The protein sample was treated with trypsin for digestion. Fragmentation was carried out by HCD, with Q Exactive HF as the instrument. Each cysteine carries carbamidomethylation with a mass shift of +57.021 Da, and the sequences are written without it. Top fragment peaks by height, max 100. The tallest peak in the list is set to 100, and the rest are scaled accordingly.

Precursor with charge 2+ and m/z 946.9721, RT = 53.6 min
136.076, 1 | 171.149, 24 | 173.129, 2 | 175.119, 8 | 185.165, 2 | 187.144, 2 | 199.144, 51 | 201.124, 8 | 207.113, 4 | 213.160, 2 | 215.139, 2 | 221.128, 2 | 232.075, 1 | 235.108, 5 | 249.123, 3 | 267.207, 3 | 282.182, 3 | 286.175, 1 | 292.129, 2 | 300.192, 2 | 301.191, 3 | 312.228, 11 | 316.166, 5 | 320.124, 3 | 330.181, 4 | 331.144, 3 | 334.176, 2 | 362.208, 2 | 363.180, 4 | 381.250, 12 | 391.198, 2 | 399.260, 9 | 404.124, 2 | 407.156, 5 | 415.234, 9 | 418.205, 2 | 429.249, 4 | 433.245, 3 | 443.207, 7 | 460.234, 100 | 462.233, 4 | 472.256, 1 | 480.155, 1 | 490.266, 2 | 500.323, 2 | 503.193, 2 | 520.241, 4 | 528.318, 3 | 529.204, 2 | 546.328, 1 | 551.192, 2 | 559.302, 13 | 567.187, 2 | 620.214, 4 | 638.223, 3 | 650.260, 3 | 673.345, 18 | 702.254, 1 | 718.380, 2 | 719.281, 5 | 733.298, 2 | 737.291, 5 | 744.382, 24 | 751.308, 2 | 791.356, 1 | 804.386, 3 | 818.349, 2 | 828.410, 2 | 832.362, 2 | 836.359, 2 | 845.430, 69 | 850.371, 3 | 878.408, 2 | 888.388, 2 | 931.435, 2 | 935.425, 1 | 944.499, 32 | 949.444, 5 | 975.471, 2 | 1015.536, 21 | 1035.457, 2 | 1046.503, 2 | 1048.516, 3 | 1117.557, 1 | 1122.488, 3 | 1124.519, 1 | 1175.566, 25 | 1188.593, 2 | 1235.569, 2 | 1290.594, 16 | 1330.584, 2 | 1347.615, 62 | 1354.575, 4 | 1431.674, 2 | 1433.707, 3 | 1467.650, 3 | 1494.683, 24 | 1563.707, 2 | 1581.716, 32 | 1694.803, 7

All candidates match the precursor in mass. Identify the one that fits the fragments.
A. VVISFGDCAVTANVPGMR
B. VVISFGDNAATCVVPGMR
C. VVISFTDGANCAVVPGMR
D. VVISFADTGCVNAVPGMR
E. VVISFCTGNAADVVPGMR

(A)

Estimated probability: 0.99
Matched peaks:
ion	m/z
a2	171.149
int IS-CO	173.129
y1	175.119
int VI-CO	185.165
b2	199.144
int IS	201.124
int SF-CO	207.113
int VI	213.160
int CA	232.075
int SF	235.108
int VIS-H2O	282.182
int SFG	292.129
int VIS	300.192
b3	312.228
int FGD	320.124
int CAV	331.144
y3	363.180
b4-H2O	381.250
b4	399.260
int GDCA	404.124
int SFGD	407.156
y4-NH3	443.207
y4	460.234
int FGDC	480.155
b5-H2O	528.318
b5	546.328
y5	559.302
y6	673.345
b7	718.380
y7	744.382
y15 2+	791.356
y8-NH3	828.410
y8	845.430
b8	878.408
b9-H2O	931.435
y9	944.499
b9	949.444
y10	1015.536
b10	1048.516
y11	1175.566
y12	1290.594
y13-NH3	1330.584
y13	1347.615
b14	1433.707
y14	1494.683
y15-H2O	1563.707
y15	1581.716
y16	1694.803